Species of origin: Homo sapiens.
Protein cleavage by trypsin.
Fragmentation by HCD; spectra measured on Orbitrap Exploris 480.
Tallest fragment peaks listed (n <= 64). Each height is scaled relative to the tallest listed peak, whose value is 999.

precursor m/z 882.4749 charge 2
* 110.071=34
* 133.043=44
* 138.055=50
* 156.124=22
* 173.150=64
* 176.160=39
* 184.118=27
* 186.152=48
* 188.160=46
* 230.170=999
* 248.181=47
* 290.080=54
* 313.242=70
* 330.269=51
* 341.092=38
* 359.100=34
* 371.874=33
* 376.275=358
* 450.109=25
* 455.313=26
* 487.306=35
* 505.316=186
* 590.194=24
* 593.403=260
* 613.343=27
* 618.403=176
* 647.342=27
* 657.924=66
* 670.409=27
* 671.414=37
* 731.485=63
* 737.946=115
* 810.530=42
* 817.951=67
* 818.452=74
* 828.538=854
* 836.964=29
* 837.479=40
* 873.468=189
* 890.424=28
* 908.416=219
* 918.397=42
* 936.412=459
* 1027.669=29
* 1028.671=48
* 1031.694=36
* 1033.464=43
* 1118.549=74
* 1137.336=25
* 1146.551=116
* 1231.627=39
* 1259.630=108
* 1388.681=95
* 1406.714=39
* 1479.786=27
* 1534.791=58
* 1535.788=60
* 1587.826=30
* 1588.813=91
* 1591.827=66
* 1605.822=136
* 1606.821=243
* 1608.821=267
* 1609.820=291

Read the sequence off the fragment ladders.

Precursor m/z = 882.4749, charge = 2+, neutral mass = 1762.935 Da.

The y series goes from the C-terminus, and its starting value is water plus a proton (19.018):
y1 376.275: +357.257 = K(+229.16)
y2 505.316: +129.041 = E
y3 618.403: +113.087 = L/I
y4 731.485: +113.082 = L/I
y5 828.538: +97.053 = P
Last y ion to whole peptide (MH+): 935.40 = a stretch that the mass alone does not identify

From the N-terminus, the b series, with one proton (1.007) as its origin:
b2 290.080: +289.073 = maybe C(+57.02) + E; order not shown
b3 450.109: +160.029 = C(+57.02)
b5 936.412: +486.303 = maybe E + K(+229.16); order not shown
b6 1033.464: +97.052 = P
b7 1146.551: +113.087 = L/I
b8 1259.630: +113.079 = L/I
b9 1388.681: +129.051 = E
What is left from the last b ion to MH+ less water: 357.25 = K(+229.16)

Reading, N- to C-terminus: (289.073 Da)C[+57.0215](486.303 Da)PLLEK[+229.1629] (unresolved stretches are given as masses). L is written for L/I.

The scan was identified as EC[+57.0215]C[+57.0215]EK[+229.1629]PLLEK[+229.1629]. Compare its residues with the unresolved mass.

289.073 = EC[+57.0215] (calculated 289.073)
486.303 = EK[+229.1629] (calculated 486.300)
Total: 1762.936 Da calculated, 1762.935 Da from the precursor.

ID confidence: secure
Marked peaks:
- 133.043: C(cam) immonium
- 230.170: whole tag
- 290.080: b2
- 376.275: y1
- 450.109: b3
- 487.306: y2-H2O
- 505.316: y2
- 593.403: y6++
- 618.403: y3
- 647.342: internal-C[+57.0215]EK[+229.1629]
- 657.924: y7++
- 731.485: y4
- 737.946: y8++
- 810.530: y5-H2O
- 817.951: y9++
- 818.452: y9++ 13C
- 828.538: y5
- 873.468: p-H2O++
- 908.416: a5
- 918.397: b5-H2O
- 936.412: b5
- 1033.464: b6
- 1118.549: a7
- 1146.551: b7
- 1259.630: b8
- 1388.681: b9